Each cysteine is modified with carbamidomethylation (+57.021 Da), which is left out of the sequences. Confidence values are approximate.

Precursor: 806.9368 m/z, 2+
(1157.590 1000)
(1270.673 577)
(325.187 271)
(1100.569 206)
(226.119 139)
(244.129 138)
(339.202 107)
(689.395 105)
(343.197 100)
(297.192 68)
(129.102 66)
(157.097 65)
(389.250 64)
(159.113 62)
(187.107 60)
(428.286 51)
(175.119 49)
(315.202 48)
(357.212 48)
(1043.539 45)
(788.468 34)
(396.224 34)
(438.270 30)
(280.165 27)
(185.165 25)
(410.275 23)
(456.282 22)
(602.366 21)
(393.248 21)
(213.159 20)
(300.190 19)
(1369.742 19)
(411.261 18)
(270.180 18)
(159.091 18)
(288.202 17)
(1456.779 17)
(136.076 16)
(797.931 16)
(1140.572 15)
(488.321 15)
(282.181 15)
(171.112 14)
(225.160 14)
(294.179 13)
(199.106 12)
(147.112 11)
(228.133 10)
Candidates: {"GVSVLGGN[-17.0265]GTVSNVTLR": "70%"}
Assigned peaks: 129.10 is a2 | 157.10 is b2 | 159.11 is int. VS-CO | 171.11 is int. LG | 175.12 is y1 | 185.17 is int. VL-CO | 187.11 is int. VS | 213.16 is int. VL | 226.12 is b3-H2O | 228.13 is int. LGG | 244.13 is b3 | 270.18 is int. VLG | 282.18 is int. SVL-H2O | 288.20 is y2 | 300.19 is int. SVL | 315.20 is a4 | 325.19 is b4-H2O | 343.20 is b4 | 357.21 is int. SVLG | 389.25 is y3 | 428.29 is a5 | 438.27 is b5-H2O | 456.28 is b5 | 488.32 is y4 | 602.37 is y5 | 689.40 is y6 | 788.47 is y7 | 797.93 is p-H2O^2 | 1043.54 is y10 | 1100.57 is y11 | 1140.57 is y12-NH3 | 1157.59 is y12 | 1270.67 is y13 | 1369.74 is y14 | 1456.78 is y15

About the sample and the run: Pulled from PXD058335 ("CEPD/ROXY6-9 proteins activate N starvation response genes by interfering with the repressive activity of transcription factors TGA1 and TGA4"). The sample under study is from Arabidopsis thaliana. The sample: strain: Col-0; material: root; treatment: biotin 150 µM, 1 h; extract: streptavidin pull-down of biotinylated proteins. Enzymatic digestion was performed using trypsin. The peptides were measured on Q Exactive HF. Peaks come from MaxQuant's processed lists, in which most multiply charged fragments are given as 1+.